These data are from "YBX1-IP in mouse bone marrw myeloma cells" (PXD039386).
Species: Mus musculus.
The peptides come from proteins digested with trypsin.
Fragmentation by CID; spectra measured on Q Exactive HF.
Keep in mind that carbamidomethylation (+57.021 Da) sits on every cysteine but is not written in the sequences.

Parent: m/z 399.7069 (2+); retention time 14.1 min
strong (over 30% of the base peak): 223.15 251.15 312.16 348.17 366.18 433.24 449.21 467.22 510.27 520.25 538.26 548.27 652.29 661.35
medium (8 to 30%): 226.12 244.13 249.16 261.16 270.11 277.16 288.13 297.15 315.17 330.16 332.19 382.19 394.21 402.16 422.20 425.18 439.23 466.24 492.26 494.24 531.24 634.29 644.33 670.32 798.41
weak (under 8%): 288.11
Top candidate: HIDTANK [0.99]
Formula: C33H55N11O12; Calculated mass: 797.4032 Da; Mass error: -4.9 ppm; Intensity explained: 83%; Bond coverage: 6 of 6; Source protein: Myosin-9 (Myh9, Q8VDD5); Position in protein: 1625-1631; Species: Mus musculus; Neutral mass: 797.399 Da; Peptide ends: one end was not made by the enzyme; Residues the ladder does not order: none
Explained peaks:
| m/z | ion |
|---|---|
| 223.15 | a2 |
| 244.13 | y2-NH3 |
| 251.15 | b2 |
| 261.16 | y2 |
| 312.16 | int IDT-H2O |
| 315.17 | y3-NH3 |
| 330.16 | int IDT |
| 332.19 | y3 |
| 348.17 | b3-H2O |
| 366.18 | b3 |
| 402.16 | int DTAN |
| 433.24 | y4 |
| 439.23 | a4 |
| 449.21 | b4-H2O |
| 467.22 | b4 |
| 510.27 | a5 |
| 520.25 | b5-H2O |
| 531.24 | y5-NH3 |
| 538.26 | b5 |
| 548.27 | y5 |
| 634.29 | b6-H2O |
| 644.33 | y6-NH3 |
| 652.29 | b6 |
| 661.35 | y6 |
| 798.41 | parent |